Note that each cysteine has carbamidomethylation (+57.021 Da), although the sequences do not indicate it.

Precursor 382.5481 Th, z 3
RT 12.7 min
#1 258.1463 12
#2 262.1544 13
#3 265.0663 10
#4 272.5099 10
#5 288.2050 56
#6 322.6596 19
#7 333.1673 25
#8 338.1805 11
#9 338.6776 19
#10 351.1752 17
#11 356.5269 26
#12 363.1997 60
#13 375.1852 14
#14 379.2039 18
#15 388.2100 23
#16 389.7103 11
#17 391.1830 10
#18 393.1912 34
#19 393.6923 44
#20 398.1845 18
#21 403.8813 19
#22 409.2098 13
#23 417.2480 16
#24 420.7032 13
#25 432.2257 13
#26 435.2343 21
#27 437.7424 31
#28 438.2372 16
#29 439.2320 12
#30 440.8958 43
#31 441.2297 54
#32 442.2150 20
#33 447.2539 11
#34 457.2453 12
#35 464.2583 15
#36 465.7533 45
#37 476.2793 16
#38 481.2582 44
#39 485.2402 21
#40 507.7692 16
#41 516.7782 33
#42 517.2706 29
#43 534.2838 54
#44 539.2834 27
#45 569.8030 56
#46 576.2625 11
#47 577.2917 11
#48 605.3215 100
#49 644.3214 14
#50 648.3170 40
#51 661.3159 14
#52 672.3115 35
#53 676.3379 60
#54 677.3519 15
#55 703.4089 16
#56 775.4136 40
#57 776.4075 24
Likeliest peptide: LASVVHTYQK
Conf.: very strong, 99%
Modified residues: none
Chemical formula: C52H84N14O15
Precursor mass error: -1.4 ppm
Bond coverage: 7 of 9
From protein: Propionyl-CoA carboxylase, alpha subunit (pccA, Q1DDA2)
Residues: 463-472
Termini: one end was not made by the enzyme
Identified fragments:
ion	m/z
y2-NH3	258.1463
internal VHT	338.1805
y5^2	338.6776
y6-H2O^2	379.2039
y6^2	388.2100
y7^2	437.7424
y3	438.2372
y8^2	481.2582
y9-H2O^2	507.7692
y9^2	516.7782
y4	539.2834
y5	676.3379
y6	775.4136

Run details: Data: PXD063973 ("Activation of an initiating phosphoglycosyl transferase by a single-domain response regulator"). Derived from Myxococcus xanthus DK 1622. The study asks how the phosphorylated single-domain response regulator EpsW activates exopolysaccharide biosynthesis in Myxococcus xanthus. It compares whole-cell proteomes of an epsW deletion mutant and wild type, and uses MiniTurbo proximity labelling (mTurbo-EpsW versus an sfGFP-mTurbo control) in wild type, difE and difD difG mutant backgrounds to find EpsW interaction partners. Experimental condition: strain: DK1622 background; material: cells. Peptides were produced with trypsin as the protease. Spectra were acquired by HCD fragmentation; the instrument was Orbitrap Exploris 480.